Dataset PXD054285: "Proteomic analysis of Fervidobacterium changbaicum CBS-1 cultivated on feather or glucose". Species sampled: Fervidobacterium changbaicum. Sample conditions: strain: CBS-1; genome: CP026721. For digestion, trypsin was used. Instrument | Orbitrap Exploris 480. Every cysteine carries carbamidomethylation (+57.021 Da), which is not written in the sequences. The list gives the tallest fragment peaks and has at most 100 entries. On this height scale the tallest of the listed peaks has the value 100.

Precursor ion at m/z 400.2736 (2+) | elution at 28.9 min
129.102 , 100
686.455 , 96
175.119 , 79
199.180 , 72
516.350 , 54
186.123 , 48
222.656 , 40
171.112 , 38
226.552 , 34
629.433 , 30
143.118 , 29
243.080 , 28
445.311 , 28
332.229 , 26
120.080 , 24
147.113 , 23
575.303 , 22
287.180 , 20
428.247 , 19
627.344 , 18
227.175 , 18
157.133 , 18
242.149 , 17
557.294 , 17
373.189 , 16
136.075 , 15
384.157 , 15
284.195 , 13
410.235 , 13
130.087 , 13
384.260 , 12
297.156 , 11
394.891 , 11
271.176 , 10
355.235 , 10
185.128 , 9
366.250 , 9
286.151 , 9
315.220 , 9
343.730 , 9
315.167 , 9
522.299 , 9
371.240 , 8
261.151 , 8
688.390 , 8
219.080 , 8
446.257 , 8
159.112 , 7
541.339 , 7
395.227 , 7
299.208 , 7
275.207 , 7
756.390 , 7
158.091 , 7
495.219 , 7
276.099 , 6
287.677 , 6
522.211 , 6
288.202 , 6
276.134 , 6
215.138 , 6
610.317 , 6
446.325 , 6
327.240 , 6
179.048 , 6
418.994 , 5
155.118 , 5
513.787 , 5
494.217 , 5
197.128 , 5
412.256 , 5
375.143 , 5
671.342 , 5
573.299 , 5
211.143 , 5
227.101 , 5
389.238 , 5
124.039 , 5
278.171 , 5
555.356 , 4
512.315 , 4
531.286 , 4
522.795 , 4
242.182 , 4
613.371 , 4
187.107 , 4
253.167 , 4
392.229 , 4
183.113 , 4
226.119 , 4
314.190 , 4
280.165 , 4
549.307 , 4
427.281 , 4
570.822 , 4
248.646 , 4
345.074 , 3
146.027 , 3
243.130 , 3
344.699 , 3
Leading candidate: LGLALGKK, probability 0.99
Modified residues: none; Formula: C37H70N10O9; Calculated monoisotopic mass: 798.5327 Da; Mass error: -0.1 ppm; Explained intensity: 37%; Bond coverage: 7 of 7; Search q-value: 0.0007; Species: Fervidobacterium changbaicum; Neutral mass: 798.533 Da; Order taken from the database: none
Annotated peaks: 129.102 y1-H2O, 130.087 y1-NH3, 143.118 a2, 147.113 y1, 171.112 b2, 242.149 int GLA, 275.207 y2, 284.195 b3, 299.208 int LGK, 315.220 y6++, 327.240 a4, 332.229 y3, 343.730 y7++, 355.235 b4, 445.311 y4, 516.350 y5, 629.433 y6, 686.455 y7